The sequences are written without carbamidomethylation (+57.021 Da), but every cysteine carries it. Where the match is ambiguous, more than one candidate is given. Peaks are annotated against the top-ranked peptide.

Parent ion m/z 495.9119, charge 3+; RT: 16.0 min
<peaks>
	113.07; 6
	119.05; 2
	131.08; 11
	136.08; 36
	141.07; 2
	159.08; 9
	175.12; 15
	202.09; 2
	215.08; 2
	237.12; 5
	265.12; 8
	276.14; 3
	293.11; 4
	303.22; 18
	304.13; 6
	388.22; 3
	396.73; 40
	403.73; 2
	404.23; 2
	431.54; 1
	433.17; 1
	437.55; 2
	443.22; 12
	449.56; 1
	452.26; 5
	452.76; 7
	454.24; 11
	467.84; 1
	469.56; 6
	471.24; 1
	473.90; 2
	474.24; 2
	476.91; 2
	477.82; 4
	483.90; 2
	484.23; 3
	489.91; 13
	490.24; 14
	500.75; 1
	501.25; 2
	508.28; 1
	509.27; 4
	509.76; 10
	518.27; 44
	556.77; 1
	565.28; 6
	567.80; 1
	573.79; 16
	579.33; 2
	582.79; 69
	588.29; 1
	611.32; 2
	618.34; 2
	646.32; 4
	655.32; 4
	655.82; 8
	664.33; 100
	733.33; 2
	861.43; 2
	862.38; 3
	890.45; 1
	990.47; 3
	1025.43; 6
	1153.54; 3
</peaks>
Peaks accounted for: 175.12 -> y1 +R; 303.22 -> y2 +K; 579.33 -> y4 +FE; 396.73 -> y6++ +GR; 454.24 -> y7++ +D; 518.27 -> y8++ +Q; 582.79 -> y9++ +E; 664.33 -> y10++ +Y; 443.22 -> y10+++; 476.91 -> y11+++ +T; 159.08 -> b2 +GT; 388.22 -> y6-NH3++; 890.45 -> y7-NH3; 509.27 -> y8-H2O++; 509.76 -> y8-NH3++; 573.79 -> y9-H2O++; 655.32 -> y10-H2O++; 655.82 -> y10-NH3++; 141.07 -> b2-H2O; 304.13 -> b3-H2O; 433.17 -> b4-H2O; 131.08 -> a2; 489.91 -> precursor-H2O+++; 237.12 -> internal-TY-CO; 265.12 -> internal-TY; 293.11 -> internal-YE; 490.24 -> internal-GRFE; 136.08 -> imm Y
Candidate: GTYEQDGRFEKR (confidence 0.99)
Mods: none
Calculated mass: 1484.7008 Da
Protein match: Zinc finger protein 396 (ZNF396, Q96N95)
Residues: 230-241
Taxon: Homo sapiens
Neutral mass: 1484.714 Da

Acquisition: Taxon: Homo sapiens. Proteins were digested with trypsin. Frag. method: HCD.